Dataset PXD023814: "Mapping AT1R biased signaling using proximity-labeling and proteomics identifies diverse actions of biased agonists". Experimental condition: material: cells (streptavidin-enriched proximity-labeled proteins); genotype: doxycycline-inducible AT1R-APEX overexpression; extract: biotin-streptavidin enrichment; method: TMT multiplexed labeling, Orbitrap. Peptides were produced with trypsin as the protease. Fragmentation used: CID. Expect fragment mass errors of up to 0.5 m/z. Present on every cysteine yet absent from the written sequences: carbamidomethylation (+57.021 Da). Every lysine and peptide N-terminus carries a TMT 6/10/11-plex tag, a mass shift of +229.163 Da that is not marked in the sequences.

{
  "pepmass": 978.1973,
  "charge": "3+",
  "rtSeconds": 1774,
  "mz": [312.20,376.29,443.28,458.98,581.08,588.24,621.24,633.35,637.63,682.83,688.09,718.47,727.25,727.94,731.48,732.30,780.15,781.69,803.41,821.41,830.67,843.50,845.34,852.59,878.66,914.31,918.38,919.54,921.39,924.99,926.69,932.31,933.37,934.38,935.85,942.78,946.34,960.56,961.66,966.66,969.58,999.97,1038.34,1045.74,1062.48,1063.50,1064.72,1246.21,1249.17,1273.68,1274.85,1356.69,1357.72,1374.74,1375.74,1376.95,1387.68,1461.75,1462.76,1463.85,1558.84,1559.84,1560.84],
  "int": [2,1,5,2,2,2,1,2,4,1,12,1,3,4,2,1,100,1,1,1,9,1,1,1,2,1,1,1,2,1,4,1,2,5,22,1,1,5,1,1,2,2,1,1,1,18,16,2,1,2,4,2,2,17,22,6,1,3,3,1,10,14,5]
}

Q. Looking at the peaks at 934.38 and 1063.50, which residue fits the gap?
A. Delta = 129.12; match: glutamate (E) (residue mass 129.04).

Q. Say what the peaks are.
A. y10 at 1461.75, y11 +P at 1558.84, y11^2 at 780.15, y12^2 +T at 830.67, y14^2 +PL at 935.85, b2 +NV at 443.28, b7 at 934.38, b8 +E at 1063.50, b10 +PL at 1273.68, b11 +T at 1374.74, b11^2 at 688.09, y14-H2O^2 at 926.69, b11-NH3 at 1357.72, b12-H2O^2 at 727.25

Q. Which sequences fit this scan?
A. {"NVPPPSIEPLTPPPQYDEVQEK": "high"}

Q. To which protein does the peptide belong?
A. Transmembrane protein 51 (TMEM51, Q9NW97), residues 224 to 245.